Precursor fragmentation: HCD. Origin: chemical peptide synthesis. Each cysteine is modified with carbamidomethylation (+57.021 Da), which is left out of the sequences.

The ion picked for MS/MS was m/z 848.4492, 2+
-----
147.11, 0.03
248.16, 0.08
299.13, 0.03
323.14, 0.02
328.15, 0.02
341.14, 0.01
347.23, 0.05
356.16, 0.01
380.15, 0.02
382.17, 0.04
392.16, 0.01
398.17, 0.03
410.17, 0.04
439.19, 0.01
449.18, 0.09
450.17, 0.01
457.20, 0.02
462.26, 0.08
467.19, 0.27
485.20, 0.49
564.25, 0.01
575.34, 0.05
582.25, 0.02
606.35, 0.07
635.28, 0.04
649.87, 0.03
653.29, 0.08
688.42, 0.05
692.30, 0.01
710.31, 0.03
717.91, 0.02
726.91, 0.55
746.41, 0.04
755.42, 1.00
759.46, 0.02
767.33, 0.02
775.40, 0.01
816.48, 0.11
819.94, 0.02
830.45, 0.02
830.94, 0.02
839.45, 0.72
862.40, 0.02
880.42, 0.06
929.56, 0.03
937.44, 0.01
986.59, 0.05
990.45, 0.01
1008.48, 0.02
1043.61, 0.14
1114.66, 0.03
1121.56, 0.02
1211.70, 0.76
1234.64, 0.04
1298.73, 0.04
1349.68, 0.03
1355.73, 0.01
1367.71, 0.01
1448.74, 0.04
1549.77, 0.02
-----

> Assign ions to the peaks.
- 755.42: y17++
- 1211.70: y13+
- 839.45: parent-H2O++
- 726.91: y16++
- 485.20: b6+
- 467.19: b6-H2O+
- 1043.61: y11+
- 816.48: y8+
- 653.29: b8+
- 462.26: y4+
- 248.16: y2+
- 606.35: y13++
- 880.42: b11+
- 347.23: y3+
- 986.59: y10+
- 688.42: y6+
- 575.34: y5+
- 746.41: y17-H2O++
- 1298.73: y14+
- 635.28: b8-H2O+
- 1448.74: b17+
- 1234.64: b15+
- 147.11: y1+
- 710.31: b9+
- 1349.68: b16+
- 398.17: b5+
- 929.56: y9+
- 649.87: y14++
- 1114.66: y12+
- 299.13: int. GPGS
- 1121.56: b14+
- 323.14: b4-H2O+
- 1008.48: b13+
- 819.94: y18++
- 759.46: y7+
- 862.40: b11-H2O+
- 717.91: y16-H2O++
- 767.33: b10+
- 1549.77: b18+
- 457.20: a6+
- 380.15: b5-H2O+
- 582.25: b7+
- 341.14: b4+
- 692.30: b9-H2O+
- 937.44: b12+
- 564.25: b7-H2O+

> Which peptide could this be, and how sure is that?
GEGPGSPAGGLGALLDVTK
Certainty: 99%

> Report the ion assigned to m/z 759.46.
The peak at m/z 759.46 is assigned to y7+, which represents the last 7 residues (ALLDVTK), charge 1+.

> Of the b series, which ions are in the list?
b4, b5, b6, b7, b8, b9, b10, b11, b12, b13, b14, b15, b16, b17 and b18.

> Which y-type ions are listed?
y1, y2, y3, y4, y5, y6, y7, y8, y9, y10, y11, y12, y13, y14, y16, y17 and y18.

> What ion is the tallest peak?
At m/z 755.42: y17++, corresponding to the last 17 residues (GPGSPAGGLGALLDVTK), charge 2+.